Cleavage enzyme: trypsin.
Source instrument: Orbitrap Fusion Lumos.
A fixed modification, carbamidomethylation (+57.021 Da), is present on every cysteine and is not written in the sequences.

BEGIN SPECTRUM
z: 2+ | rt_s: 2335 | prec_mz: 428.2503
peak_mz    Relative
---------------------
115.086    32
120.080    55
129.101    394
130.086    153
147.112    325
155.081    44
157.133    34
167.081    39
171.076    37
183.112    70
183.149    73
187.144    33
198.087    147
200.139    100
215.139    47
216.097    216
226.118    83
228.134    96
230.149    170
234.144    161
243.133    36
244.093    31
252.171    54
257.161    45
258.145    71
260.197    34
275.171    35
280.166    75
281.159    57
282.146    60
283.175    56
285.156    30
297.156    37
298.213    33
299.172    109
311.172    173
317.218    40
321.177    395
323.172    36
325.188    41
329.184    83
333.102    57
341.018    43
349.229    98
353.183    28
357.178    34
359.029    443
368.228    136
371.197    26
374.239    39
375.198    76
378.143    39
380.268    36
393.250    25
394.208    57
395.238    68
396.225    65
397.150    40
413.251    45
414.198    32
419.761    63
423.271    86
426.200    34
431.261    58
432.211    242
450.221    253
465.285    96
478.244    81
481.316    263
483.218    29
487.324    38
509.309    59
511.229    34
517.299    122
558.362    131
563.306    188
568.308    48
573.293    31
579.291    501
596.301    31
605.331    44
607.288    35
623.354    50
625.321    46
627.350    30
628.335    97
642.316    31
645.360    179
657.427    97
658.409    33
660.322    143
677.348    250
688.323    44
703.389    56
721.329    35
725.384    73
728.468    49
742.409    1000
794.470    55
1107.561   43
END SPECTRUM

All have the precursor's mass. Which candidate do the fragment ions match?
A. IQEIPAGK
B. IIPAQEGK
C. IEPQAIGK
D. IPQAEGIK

(D)
Matched b and y ions by option: 4 for A, 2 for B, 4 for C and 7 for D.

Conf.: 99%
Fragment matches:
mz,ion
147.112,y1
260.197,y2
317.218,y3
517.299,y5
645.360,y6
742.409,y7
596.301,b6
129.101,y1-H2O
130.086,y1-NH3
627.350,y6-H2O
628.335,y6-NH3
725.384,y7-NH3
183.149,a2
568.308,a6
297.156,internal PQA
426.200,internal PQAE
483.218,internal PQAEG
Probably mixed in: QAVALVQK, 2+, precursor 428.77. Ions: y2 275.171, b3 299.172, y3 374.239, y4 487.324, y5 558.362, y6 657.427, y7 728.468